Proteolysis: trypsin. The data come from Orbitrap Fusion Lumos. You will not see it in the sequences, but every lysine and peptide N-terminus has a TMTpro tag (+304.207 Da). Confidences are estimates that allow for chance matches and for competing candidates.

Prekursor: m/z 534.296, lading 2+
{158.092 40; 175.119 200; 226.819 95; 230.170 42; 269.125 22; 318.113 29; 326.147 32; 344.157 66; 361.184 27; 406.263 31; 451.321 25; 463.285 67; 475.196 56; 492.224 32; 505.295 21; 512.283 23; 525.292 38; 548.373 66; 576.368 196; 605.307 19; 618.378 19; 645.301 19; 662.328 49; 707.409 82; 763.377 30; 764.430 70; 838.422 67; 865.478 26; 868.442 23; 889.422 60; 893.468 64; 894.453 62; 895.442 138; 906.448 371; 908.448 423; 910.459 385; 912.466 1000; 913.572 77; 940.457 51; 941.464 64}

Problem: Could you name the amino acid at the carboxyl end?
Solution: Arginine, written R.

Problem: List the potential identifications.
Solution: TGLMGER
Conf.: high

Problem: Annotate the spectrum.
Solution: 175.119 (y1), 576.368 (b3), 707.409 (b4), 764.430 (b5), 463.285 (b2), 548.373 (a3), 344.157 (y3-NH3), 893.468 (b6), 475.196 (y4-NH3), 662.328 (y6), 158.092 (y1-NH3), 525.292 (precursor-H2O²⁺), 492.224 (y4), 406.263 (b1), 318.113 (internal MGE), 361.184 (y3), 865.478 (a6), 645.301 (y6-NH3), 605.307 (y5)

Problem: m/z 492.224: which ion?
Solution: Assignment for m/z 492.224: y4, i.e. the last 4 residues (MGER), charge 1+.

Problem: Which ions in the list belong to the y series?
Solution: y1, y3, y4, y5 and y6.

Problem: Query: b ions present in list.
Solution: b1, b2, b3, b4, b5 and b6.